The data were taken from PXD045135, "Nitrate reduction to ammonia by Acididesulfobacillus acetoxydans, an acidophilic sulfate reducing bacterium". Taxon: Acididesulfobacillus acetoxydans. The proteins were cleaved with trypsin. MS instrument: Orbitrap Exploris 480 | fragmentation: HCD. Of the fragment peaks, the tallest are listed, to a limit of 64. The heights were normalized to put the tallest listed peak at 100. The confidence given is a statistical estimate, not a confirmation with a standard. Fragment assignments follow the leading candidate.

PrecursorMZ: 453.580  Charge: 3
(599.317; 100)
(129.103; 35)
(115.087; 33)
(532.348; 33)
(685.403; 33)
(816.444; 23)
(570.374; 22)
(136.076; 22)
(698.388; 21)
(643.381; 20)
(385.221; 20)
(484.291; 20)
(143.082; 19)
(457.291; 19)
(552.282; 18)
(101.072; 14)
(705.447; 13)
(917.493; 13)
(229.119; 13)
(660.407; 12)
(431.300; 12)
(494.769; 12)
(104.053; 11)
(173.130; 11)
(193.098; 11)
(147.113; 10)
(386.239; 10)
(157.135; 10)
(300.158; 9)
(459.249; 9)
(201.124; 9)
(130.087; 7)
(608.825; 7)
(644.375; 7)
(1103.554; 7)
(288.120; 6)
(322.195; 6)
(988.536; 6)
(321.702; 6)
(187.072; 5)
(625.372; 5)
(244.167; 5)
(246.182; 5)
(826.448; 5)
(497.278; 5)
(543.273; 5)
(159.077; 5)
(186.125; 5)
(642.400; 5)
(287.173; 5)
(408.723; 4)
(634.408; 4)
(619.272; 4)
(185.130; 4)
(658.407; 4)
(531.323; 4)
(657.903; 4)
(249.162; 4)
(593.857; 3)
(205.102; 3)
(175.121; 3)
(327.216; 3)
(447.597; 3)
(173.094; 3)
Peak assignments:
147.11,y1 +K
244.17,y2 +P
457.29,y4 +GR
570.37,y5 +L
685.40,y6 +D
816.44,y7 +M
408.72,y7²⁺
917.49,y8 +T
459.25,y8²⁺
988.54,y9 +A
494.77,y9²⁺
1103.55,y10 +D
552.28,y10²⁺
608.83,y11²⁺ +L
143.08,b2 +AA
129.10,y1-H2O
130.09,y1-NH3
115.09,a2
288.12,internal-DAT
300.16,internal-ALD
327.22,internal-LGR
104.05,imm. M
Likeliest peptide: AALDATMDLGRPK
ID confidence: very strong
PTMs: none
Calculated mass: 1357.7024 Da
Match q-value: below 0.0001
Species: Acididesulfobacillus acetoxydans
Precursor neutral mass: 1357.718 Da
Another precursor seems to contribute: RIDVDVQTGKVK, 3+, precursor 453.27. Ions: y2 246.18, b3 385.22, y4 431.30, b4 484.29, y5 532.35, b5 599.32, y6 660.41, b6 698.39, b7 826.45